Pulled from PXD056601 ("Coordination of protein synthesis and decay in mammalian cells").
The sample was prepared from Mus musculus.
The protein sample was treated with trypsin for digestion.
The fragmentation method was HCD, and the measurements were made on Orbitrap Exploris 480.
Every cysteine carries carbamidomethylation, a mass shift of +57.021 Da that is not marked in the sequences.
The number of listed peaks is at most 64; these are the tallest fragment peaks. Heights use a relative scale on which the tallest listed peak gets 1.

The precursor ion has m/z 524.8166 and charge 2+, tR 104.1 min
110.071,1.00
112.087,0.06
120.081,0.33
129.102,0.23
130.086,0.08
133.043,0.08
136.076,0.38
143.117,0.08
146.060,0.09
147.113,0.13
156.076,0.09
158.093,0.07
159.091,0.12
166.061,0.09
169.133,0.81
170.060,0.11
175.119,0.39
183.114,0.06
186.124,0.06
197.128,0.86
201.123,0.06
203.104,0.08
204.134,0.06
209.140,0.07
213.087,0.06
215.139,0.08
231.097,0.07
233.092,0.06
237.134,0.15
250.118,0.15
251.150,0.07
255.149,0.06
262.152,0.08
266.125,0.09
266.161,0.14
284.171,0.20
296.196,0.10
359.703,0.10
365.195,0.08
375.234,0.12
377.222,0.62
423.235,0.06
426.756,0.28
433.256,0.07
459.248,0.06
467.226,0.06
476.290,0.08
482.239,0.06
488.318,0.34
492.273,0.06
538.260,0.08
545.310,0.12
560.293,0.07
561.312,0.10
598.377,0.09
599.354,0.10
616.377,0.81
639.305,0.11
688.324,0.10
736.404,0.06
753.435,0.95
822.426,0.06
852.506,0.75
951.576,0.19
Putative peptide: PVVHQLLSR - very high
Mods: none
Molecular formula: C47H81N15O12
Calculated mass: 1047.6189 Da
Intensity explained: 68%
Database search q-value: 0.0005
Protein match: Glycylpeptide N-tetradecanoyltransferase 1 (Nmt1, O70310)
Position in protein: 347-355
Organism: Mus musculus
Measured neutral mass: 1047.619 Da
Ion assignments:
110.071 immonium H
112.087 immonium R-17
158.093 y(1)-17
169.133 a(2)
175.119 y(1)
183.114 int(LS-18)
197.128 b(2)
201.123 int(LS)
209.140 int(VH-28)
237.134 int(VH)
262.152 y(2)
266.125 int(HQ)
296.196 b(3)
365.195 int(VHQ)
375.234 y(3)
377.222 y(6)(2+)
426.756 y(7)(2+)
433.256 b(4)
476.290 y(8)(2+)
488.318 y(4)
561.312 b(5)
599.354 y(5)-17
616.377 y(5)
736.404 y(6)-17
753.435 y(6)
852.506 y(7)
951.576 y(8)